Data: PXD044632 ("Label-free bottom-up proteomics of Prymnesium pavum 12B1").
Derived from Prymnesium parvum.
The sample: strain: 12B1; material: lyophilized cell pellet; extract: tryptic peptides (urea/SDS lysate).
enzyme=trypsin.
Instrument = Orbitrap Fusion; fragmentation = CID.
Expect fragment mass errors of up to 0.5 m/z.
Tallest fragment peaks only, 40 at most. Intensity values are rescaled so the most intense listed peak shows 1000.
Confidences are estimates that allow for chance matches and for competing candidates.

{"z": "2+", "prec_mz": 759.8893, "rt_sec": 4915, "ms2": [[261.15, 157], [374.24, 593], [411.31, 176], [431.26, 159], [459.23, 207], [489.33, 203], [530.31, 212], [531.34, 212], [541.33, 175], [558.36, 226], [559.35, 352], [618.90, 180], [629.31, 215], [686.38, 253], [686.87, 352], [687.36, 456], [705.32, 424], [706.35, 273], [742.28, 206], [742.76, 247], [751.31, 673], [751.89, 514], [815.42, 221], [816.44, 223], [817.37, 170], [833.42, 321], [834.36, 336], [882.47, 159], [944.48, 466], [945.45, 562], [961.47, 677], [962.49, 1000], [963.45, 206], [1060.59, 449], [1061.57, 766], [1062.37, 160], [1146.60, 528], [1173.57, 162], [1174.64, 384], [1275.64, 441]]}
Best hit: FPTLVQQSEDLGGK [0.99]
PTMs: none | Calculated monoisotopic mass: 1517.7726 Da | Share of listed intensity explained: 42% | Cleavages seen: 8 of 13 | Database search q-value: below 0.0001 | Protein match: Ribosomal protein (AB1Y20_002405, A0AB34J902) | Residues: 133-146 | Precursor neutral mass: 1517.764 Da | Stretches of unproven order: F1-T3, S8-E9, G12-K14
Annotated peaks: 261.15 y3, 374.24 y4, 431.26 a4, 459.23 b4, 489.33 y5, 530.31 a5, 541.33 b5-NH3, 558.36 b5, 686.38 b6, 705.32 y7, 751.31 parent-H2O²⁺, 815.42 y8-H2O, 816.44 y8-NH3, 833.42 y8, 944.48 y9-NH3, 961.47 y9, 1060.59 y10, 1173.57 y11